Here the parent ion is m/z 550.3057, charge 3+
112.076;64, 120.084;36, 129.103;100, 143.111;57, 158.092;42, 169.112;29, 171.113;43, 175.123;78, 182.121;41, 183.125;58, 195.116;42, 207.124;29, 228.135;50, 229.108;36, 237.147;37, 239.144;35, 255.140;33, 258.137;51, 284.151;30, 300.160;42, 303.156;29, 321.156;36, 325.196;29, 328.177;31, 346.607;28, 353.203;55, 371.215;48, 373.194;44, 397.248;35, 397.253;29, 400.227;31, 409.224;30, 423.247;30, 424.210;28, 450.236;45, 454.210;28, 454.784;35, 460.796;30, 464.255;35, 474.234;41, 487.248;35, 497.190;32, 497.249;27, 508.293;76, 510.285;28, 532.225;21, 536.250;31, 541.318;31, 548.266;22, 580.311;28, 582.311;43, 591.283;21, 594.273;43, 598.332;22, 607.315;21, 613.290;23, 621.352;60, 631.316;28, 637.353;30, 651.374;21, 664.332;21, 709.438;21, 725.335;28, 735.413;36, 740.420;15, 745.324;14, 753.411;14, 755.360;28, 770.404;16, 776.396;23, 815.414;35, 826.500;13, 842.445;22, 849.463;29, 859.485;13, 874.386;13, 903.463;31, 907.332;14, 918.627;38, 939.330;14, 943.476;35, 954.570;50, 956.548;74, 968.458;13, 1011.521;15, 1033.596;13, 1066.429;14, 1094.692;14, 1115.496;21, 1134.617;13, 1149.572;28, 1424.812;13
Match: VAGVTSTLANNIVAYR (fairly high)
Monoisotopic mass: 1647.8944 Da | Explained intensity: 17% | Bond coverage: 9 of 15 | Organism: Corynebacterium glutamicum | Precursor neutral mass: 1647.895 Da | Stretches of unproven order: V1-A2, V4-S6, L8-A9, N11-I12, A14-Y15
Ion assignments: y_1-NH3 (158.092), b_2 (171.113), y_1 (175.123), b_3 (228.135), y_2-NH3 (321.156), y_3 (409.224), y_4 (508.293), b_7-H2O (598.332), y_6 (735.413), y_7 (849.463), y_8-NH3 (903.463), b_11-NH3 (1011.521), y_9 (1033.596), y_10 (1134.617)

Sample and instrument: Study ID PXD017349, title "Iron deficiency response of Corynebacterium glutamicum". Species of origin: Corynebacterium glutamicum ATCC 13032. Proteins were cut into peptides with trypsin. Spectra from TripleTOF 6600.